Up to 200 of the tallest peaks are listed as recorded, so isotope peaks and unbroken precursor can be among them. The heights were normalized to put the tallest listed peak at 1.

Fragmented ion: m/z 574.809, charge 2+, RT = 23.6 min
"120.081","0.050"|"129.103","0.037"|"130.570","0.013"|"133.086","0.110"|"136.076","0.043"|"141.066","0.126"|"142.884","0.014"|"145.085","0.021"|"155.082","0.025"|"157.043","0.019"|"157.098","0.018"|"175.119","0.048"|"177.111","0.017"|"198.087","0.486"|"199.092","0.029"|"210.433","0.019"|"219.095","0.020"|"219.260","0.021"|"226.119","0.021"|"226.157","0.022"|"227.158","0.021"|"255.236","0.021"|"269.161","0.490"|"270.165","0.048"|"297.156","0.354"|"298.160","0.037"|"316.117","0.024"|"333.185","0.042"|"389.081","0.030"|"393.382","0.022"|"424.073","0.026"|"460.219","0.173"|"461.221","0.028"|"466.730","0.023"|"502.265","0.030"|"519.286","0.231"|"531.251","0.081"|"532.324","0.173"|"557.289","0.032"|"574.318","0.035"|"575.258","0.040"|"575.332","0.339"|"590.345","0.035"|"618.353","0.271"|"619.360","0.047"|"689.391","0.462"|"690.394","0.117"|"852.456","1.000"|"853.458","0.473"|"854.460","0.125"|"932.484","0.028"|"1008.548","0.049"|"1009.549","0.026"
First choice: (carb)-PGVYAVSVTGR
Reliability: 99%
Alternatives: none close
Chemical formula: C50H81N15O16
Calculated monoisotopic mass: 1147.5986 Da
Intensity explained: 80%
Cleavages seen: 8 of 10
Organism: Homo sapiens
Order taken from the database: S7-V8, T9-G10
Matched peaks:
175.12,y1
333.19,y3
519.29,y5
618.35,y6
689.39,y7
852.46,y8
1008.55,y10
141.07,b1
198.09,b2
297.16,b3
460.22,b4
531.25,b5
502.27,y5-NH3
269.16,a3
129.10,GV-CO internal
157.10,GV internal
136.08,Y immonium
199.09,b2 iso1
270.17,a3 iso1
298.16,b3 iso1
461.22,b4 iso1
619.36,y6 iso1
690.39,y7 iso1
853.46,y8 iso1
854.46,y8 iso2
1009.55,y10 iso1

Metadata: The sample analysed here came from Homo sapiens. Sample details: run type: fraction series; strain: HEK293; material: cells; fraction: 11. Peptides were produced with trypsin as the protease. The fragmentation method was HCD.